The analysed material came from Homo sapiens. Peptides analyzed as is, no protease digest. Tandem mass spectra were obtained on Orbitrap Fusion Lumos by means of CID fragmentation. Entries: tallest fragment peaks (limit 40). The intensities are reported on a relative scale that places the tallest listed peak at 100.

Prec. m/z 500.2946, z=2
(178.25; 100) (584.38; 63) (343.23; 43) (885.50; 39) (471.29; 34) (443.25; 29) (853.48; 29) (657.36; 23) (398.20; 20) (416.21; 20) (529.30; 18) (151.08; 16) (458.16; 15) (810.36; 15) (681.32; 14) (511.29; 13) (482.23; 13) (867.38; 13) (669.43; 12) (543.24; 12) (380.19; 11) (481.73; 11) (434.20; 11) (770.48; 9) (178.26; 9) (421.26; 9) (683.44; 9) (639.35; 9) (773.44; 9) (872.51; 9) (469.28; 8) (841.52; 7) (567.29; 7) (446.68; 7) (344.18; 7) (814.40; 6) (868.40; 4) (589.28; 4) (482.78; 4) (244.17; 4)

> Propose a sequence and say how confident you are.
GTASVLQPVK
Match probability: 99%

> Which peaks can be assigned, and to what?
343.23 is y3, 398.20 is b5-18, 416.21 is b5, 421.26 is y8^2+, 471.29 is y4, 511.29 is b6-18, 529.30 is b6, 584.38 is y5, 639.35 is b7-18, 657.36 is b7, 683.44 is y6, 770.48 is y7, 841.52 is y8, 853.48 is b9

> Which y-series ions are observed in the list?
y3, y4, y5, y6, y7 and y8.